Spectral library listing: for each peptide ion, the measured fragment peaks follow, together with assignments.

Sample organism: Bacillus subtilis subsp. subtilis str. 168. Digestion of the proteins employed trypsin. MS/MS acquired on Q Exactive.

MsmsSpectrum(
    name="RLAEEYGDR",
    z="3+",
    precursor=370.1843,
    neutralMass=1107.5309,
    Mz=[102.056, 110.072, 111.044, 112.088, 115.087, 116.071, 119.050, 128.071, 129.055, 129.103, 130.050, 130.087, 130.097, 136.076, 147.045, 147.066, 147.113, 149.045, 157.109, 157.134, 158.057, 158.093, 167.055, 173.055, 175.119, 183.150, 196.145, 202.086, 211.086, 211.145, 224.140, 225.171, 241.081, 242.151, 242.198, 244.166, 247.108, 268.141, 270.193, 285.010, 290.146, 299.062, 300.063, 303.021, 313.234, 330.141, 341.230, 347.168, 355.070, 358.139, 373.080, 442.279, 453.249, 470.274, 493.199, 496.290, 510.232, 553.309, 571.322, 581.303, 599.315, 621.262, 639.272, 732.298],
    intensity=[33, 4, 2, 6, 2, 4, 9, 2, 3, 9, 9, 3, 2, 100, 2, 4, 7, 2, 7, 3, 2, 10, 5, 2, 48, 2, 4, 2, 5, 1, 3, 3, 6, 2, 6, 4, 8, 4, 16, 20, 7, 4, 5, 5, 16, 7, 38, 80, 23, 2, 3, 16, 2, 42, 2, 3, 34, 3, 20, 2, 32, 4, 2, 2],
    ion=["Imm-E", "", "", "Imm-R-NH3", "", "", "", "", "", "", "", "", "", "Imm-Y", "", "", "", "", "y1-H2O", "", "", "y1-NH3", "", "int GD", "y1", "", "", "", "", "", "", "", "", "", "a2", "", "y4-NH3++", "", "b2", "", "y2", "", "", "", "a3", "y3-NH3", "b3", "y3", "", "", "", "a4", "b4-NH3", "b4", "y4-NH3", "", "y4", "", "a5", "b5-H2O", "b5", "y5-H2O", "y5", ""]
)
Conf.: 99%